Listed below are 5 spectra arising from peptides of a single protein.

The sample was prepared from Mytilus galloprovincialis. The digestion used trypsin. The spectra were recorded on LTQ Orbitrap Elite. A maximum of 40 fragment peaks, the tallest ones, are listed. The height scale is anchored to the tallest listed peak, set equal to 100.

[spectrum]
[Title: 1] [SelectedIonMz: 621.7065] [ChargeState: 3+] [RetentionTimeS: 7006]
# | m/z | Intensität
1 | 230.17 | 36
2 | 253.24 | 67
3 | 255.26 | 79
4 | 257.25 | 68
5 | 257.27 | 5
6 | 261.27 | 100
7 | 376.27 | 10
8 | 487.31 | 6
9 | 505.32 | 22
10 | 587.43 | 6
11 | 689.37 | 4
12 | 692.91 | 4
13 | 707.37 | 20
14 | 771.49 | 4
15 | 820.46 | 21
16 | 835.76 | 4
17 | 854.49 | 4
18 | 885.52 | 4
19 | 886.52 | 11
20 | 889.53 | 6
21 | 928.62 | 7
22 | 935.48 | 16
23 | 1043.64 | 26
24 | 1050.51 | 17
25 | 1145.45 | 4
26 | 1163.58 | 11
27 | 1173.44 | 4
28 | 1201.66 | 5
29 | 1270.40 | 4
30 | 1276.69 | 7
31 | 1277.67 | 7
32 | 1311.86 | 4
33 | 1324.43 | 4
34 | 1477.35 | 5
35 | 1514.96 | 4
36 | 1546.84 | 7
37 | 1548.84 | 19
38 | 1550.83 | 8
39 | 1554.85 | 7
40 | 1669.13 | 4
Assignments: 376.27 -> y1 +K(tmt), 505.32 -> y2 +E, 707.37 -> y4 +SD, 820.46 -> y5 +L, 935.48 -> y6 +D, 1050.51 -> y7 +D, 1163.58 -> y8 +I, 1276.69 -> y9 +I, 587.43 -> b1 +(tmt)-K(tmt), 928.62 -> b4 +IID, 1043.64 -> b5 +D, 487.31 -> y2-H2O, 689.37 -> y4-H2O, 230.17 -> cleaved tag
Ranked matches: {"(tmt)-K(tmt)IIDDLSDEK(tmt)": "near certain, 99%"}

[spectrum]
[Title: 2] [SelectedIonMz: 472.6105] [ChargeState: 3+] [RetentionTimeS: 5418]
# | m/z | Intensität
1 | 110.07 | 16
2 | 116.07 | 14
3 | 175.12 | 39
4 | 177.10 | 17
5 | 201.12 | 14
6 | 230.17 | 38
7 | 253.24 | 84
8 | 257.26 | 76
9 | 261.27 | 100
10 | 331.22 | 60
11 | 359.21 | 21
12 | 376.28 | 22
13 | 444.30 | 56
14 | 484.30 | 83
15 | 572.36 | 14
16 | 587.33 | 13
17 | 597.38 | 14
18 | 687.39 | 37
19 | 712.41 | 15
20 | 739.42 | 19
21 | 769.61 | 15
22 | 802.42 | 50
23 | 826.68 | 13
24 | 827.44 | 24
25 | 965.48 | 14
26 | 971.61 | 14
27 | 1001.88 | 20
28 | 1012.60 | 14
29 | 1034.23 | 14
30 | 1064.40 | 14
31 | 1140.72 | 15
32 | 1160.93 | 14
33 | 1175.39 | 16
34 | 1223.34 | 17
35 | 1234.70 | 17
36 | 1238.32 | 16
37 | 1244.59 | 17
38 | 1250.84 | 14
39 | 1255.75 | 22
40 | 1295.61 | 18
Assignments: 175.12 -> y1 +R, 331.22 -> b1 +(tmt)-T, 444.30 -> b2 +L, 572.36 -> b3 +Q, 687.39 -> b4 +D, 802.42 -> b5 +D, 484.30 -> y4-NH3, 597.38 -> y5-NH3, 712.41 -> y6-NH3, 827.44 -> y7-NH3, 230.17 -> cleaved tag
Ranked matches: {"(tmt)-TLQDDIGRIR": "near certain, 99%"}

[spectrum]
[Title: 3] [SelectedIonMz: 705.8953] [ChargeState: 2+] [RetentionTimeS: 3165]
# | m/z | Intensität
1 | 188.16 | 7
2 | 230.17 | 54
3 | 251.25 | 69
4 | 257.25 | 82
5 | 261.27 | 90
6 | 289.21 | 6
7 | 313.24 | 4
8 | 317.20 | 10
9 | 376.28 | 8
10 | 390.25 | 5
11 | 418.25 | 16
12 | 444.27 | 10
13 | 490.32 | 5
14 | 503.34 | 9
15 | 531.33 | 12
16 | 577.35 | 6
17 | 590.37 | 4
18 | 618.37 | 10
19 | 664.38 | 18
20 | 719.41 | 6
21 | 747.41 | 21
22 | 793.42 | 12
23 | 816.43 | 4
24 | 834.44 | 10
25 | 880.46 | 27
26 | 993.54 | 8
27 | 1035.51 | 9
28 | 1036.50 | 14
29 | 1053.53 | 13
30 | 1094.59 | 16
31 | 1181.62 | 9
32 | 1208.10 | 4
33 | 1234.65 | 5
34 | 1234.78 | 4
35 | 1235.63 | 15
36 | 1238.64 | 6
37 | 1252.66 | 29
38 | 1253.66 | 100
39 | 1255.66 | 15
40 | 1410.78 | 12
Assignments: 376.28 -> y1 +K(tmt), 490.32 -> y2 +N, 577.35 -> y3 +S, 664.38 -> y4 +S, 793.42 -> y5 +E, 880.46 -> y6 +S, 993.54 -> y7 +L, 1094.59 -> y8 +T, 317.20 -> b1 +(tmt)-S, 418.25 -> b2 +T, 531.33 -> b3 +L, 618.37 -> b4 +S, 747.41 -> b5 +E, 834.44 -> b6 +S, 1035.51 -> b8 +SN, 816.43 -> b6-H2O, 289.21 -> a1, 390.25 -> a2, 503.34 -> a3, 590.37 -> a4, 719.41 -> a5, 1410.78 -> parent, 230.17 -> cleaved tag
Ranked matches: {"(tmt)-STLSESSNK(tmt)": "near certain, 99%"}

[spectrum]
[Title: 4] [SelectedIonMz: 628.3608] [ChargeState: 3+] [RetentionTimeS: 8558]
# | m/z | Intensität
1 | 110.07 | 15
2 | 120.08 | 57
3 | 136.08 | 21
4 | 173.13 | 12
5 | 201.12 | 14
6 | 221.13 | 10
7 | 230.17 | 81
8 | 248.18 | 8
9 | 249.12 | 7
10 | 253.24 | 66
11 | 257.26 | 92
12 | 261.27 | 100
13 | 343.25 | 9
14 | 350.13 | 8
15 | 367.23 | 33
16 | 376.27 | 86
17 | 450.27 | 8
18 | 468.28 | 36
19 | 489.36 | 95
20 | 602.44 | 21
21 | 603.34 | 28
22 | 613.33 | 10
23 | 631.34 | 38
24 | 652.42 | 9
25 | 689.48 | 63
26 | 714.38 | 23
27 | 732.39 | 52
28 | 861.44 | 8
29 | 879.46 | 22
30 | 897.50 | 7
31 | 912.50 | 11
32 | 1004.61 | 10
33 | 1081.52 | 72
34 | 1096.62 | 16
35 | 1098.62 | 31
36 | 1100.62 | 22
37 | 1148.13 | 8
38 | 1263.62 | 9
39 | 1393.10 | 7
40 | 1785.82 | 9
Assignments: 376.27 -> y1 +K(tmt), 489.36 -> y2 +L, 602.44 -> y3 +L, 689.48 -> y4 +S, 367.23 -> b1 +(tmt)-H, 468.28 -> b2 +T, 631.34 -> b3 +Y, 732.39 -> b4 +T, 879.46 -> b5 +F, 1081.52 -> b7 +SD, 450.27 -> b2-H2O, 613.33 -> b3-H2O, 714.38 -> b4-H2O, 861.44 -> b5-H2O, 1263.62 -> b9-H2O, 603.34 -> a3, 173.13 -> int. IS-CO, 201.12 -> int. IS, 221.13 -> int. TF-CO, 249.12 -> int. TF, 350.13 -> int. FSD, 110.07 -> imm(H), 120.08 -> imm(F), 136.08 -> imm(Y), 230.17 -> cleaved tag
Ranked matches: {"(tmt)-HTYTFSDISLLK(tmt)": "near certain, 99%"}

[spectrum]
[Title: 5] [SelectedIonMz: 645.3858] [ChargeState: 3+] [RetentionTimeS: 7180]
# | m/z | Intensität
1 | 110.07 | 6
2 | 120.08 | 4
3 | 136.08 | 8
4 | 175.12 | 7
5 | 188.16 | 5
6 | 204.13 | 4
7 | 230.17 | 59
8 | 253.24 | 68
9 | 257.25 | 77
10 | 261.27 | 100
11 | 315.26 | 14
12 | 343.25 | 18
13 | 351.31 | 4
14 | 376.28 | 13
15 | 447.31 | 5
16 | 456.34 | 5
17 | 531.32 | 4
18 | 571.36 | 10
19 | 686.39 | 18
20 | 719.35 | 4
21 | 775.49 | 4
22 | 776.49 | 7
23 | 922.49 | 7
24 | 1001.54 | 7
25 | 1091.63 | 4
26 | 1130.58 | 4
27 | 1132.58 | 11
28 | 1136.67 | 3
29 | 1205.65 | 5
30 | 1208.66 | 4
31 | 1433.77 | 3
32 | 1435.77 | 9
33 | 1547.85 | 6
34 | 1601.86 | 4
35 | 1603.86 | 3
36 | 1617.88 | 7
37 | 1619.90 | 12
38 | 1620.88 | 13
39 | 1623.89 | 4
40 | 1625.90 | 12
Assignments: 376.28 -> y1 +K(tmt), 447.31 -> y2 +A, 343.25 -> b1 +(tmt)-I, 456.34 -> b2 +I, 571.36 -> b3 +D, 686.39 -> b4 +D, 1001.54 -> b7 +LSD, 1130.58 -> b8 +E, 315.26 -> a1, 230.17 -> cleaved tag
Ranked matches: {"(tmt)-IIDDLSDEK(tmt)AK(tmt)": "near certain, 99%"}

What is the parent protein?
Uncharacterized protein (MGAL_10B077567, A0A8B6HIW0).

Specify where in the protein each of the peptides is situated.
KIIDDLSDEK (140-149), IIDDLSDEKAK (141-151), TLQDDIGRIR (221-230), STLSESSNK (468-476), HTYTFSDISLLK (536-547).

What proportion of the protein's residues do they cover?
43 of 599 residues covered (7%).